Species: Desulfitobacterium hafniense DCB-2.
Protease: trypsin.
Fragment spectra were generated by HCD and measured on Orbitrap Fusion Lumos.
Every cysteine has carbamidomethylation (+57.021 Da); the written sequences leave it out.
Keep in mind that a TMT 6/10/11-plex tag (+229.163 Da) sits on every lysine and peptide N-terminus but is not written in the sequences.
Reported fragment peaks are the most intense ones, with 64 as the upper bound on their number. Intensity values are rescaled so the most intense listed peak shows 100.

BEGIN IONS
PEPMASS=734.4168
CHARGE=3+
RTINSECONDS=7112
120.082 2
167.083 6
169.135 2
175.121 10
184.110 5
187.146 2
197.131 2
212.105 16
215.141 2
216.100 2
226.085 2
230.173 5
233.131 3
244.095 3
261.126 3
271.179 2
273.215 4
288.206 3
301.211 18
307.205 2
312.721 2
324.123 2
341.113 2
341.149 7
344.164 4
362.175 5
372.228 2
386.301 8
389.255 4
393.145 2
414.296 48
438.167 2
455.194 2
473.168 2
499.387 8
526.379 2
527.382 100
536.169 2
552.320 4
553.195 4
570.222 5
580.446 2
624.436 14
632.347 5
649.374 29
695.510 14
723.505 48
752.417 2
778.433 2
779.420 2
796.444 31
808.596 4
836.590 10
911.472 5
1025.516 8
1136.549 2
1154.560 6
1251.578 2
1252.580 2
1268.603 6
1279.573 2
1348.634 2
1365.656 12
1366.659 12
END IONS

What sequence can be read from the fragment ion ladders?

For the precursor at m/z 734.4168 in charge state 3+, the neutral mass is 2200.229 Da.

Beginning at water plus a proton (19.018), read the y ions from the C-terminus:
y1 175.121: +156.103 = R
y2 288.206: +113.085 = L/I
y3 389.255: +101.049 = T
y4 552.320: +163.065 = Y
y5 649.374: +97.054 = P
y6 796.444: +147.070 = F
y7 911.472: +115.028 = D
y8 1025.516: +114.044 = N
y9 1154.560: +129.044 = E
y10 1268.603: +114.043 = N
y11 1365.656: +97.053 = P
Interval from the last y ion to the full peptide (MH+): 835.58 = a stretch that the mass alone does not identify

b series from the N-terminal end, starting value H+ (1.007):
b1 301.211: +300.204 = A with the terminal +229.16
b2 414.296: +113.085 = L/I
b3 527.382: +113.086 = L/I
b4 624.436: +97.054 = P
b5 723.505: +99.069 = V
b6 836.590: +113.085 = L/I

ALLPVIPNENDFPYTIR matches; calculated mass 2200.209 Da. Telling L from I takes more than these masses.

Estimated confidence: 0.99
Fragment ions: 120.08 -> F immonium, 169.14 -> int. PV-CO, 175.12 -> y1, 184.11 -> int. PN-CO, 187.15 -> int. TI-CO, 197.13 -> int. PV, 212.11 -> int. PN, 215.14 -> int. TI, 216.10 -> int. NE-CO, 226.09 -> int. NE-H2O, 230.17 -> tag ion, 233.13 -> int. PY-CO, 244.10 -> int. NE, 261.13 -> int. PY, 271.18 -> y2-NH3, 273.22 -> a1, 288.21 -> y2, 301.21 -> b1, 341.15 -> int. PNE, 344.16 -> int. PYT-H2O, 362.18 -> int. PYT, 372.23 -> y3-NH3, 386.30 -> a2, 389.26 -> y3, 414.30 -> b2, 455.19 -> int. PNEN, 473.17 -> int. NEND, 499.39 -> a3, 527.38 -> b3, 552.32 -> y4, 570.22 -> int. PNEND, 624.44 -> b4, 632.35 -> y5-NH3, 649.37 -> y5, 695.51 -> a5, 723.51 -> b5, 778.43 -> y6-H2O, 779.42 -> y6-NH3, 796.44 -> y6, 808.60 -> a6, 836.59 -> b6, 911.47 -> y7, 1025.52 -> y8, 1136.55 -> y9-H2O, 1154.56 -> y9, 1251.58 -> y10-NH3, 1252.58 -> y10-NH3 13C, 1268.60 -> y10, 1348.63 -> y11-NH3, 1365.66 -> y11, 1366.66 -> y11 13C